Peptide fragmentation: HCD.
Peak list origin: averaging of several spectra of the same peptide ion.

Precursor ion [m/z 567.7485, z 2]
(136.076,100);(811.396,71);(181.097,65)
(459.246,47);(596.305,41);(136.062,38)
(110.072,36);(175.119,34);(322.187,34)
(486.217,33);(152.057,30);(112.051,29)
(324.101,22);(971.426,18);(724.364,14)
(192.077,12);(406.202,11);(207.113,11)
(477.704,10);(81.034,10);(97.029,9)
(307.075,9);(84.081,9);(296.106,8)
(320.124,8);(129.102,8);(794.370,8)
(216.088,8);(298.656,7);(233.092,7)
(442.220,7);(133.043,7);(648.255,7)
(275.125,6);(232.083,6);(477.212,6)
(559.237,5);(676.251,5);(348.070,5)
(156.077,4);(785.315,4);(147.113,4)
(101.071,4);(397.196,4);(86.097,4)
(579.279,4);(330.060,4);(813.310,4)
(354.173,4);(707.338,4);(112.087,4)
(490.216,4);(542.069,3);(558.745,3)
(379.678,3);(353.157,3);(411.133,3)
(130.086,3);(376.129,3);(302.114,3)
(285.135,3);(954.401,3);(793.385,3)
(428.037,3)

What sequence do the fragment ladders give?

The precursor, m/z 567.7485 with charge state 2+, has neutral mass 1133.482 Da.

Start at 19.018 (water plus a proton) and follow the y series from the C-terminus:
y1 175.119: +156.101 = R
y2 322.187: +147.068 = F
y3 459.246: +137.059 = H
y4 596.305: +137.059 = H
y5 724.364: +128.059 = Q
y6 811.396: +87.032 = S
y 971.426: +160.030 = a gap that could be C + G
MH+ - last y ion: 163.06 = Y

b series, read from the N-terminus, beginning at a proton (1.007):
b 324.101: +323.094 = an unassigned stretch
b 411.133: +87.032 = S
b 676.251: +265.118 = a gap that could be H + Q
b 813.310: +137.059 = H
Last b -> MH+ - H2O (whole peptide): 303.17 = a gap that could be F + R

What the steps support is Y[160.030 Da]SQHHFR; they leave the rest open.

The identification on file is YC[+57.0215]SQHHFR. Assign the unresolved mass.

160.030 = C[+57.0215] (calculated 160.031)
The peptide's calculated mass is 1133.482 Da.

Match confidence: confident, 99%
Identified fragments:
mz,ion
175.119,y1
322.187,y2
459.246,y3
596.305,y4
298.656,y4^2
724.364,y5
811.396,y6
406.202,y6^2
971.426,y7
486.217,y7^2
324.101,b2
411.133,b3
676.251,b5
813.310,b6
442.220,y3-NH3
579.279,y4-NH3
707.338,y5-NH3
354.173,y5-NH3^2
793.385,y6-H2O
794.370,y6-NH3
397.196,y6-H2O^2
954.401,y7-NH3
477.212,y7-H2O^2
477.704,y7-NH3^2
296.106,a2
648.255,a5
785.315,a6
558.745,parent-H2O^2
559.237,parent-NH3^2
275.125,int(HH)
285.135,int(HF)
353.157,int(SQH)
376.129,int(C[+57.0215]SQ)
490.216,int(SQHH)
101.071,imm. Q
110.072,imm. H
112.087,imm. R-NH3
133.043,imm. C(cam)
136.076,imm. Y